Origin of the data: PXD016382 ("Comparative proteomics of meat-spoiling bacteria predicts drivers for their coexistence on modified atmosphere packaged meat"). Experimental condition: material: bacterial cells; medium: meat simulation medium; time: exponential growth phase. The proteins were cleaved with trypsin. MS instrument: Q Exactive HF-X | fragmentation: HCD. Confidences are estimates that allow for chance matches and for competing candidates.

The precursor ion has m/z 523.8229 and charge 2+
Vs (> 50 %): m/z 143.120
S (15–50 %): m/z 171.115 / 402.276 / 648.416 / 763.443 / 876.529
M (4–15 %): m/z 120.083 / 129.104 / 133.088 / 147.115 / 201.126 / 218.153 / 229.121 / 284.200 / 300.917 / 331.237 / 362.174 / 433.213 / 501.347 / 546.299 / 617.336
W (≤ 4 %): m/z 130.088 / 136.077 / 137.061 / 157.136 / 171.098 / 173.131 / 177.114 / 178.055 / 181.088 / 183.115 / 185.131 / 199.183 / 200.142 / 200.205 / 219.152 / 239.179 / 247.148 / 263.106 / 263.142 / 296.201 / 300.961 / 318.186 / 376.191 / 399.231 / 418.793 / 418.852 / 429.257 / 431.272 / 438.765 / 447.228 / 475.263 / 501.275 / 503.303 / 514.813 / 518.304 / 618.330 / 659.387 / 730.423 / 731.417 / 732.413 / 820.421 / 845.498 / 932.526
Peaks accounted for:
147.115,y1
218.153,y2
331.237,y3
402.276,y4
501.347,y5
648.416,y6
763.443,y7
876.529,y8
438.765,y8++
171.115,b2
284.200,b3
399.231,b4
546.299,b5
129.104,y1-H2O
130.088,y1-NH3
200.142,y2-H2O
201.126,y2-NH3
143.120,a2
518.304,a5
514.813,p-H2O++
157.136,AL-CO internal
185.131,AL internal
219.152,FV-CO internal
229.121,LD internal
247.148,FV internal
263.106,DF internal
318.186,FVA internal
362.174,DFV internal
376.191,LDF internal
431.272,FVAL internal
433.213,DFVA internal
475.263,LDFV internal
120.083,F immonium
Ranked matches:
* GILDFVALAK | 99%
Molecular formula: C50H83N11O13 | Calculated monoisotopic mass: 1045.6172 Da | Mass error: +13.4 ppm | Explained intensity: 85% | Cleavages seen: 8 of 9 | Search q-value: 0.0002 | Neutral mass: 1045.631 Da | Order not shown by the fragments: G1-I2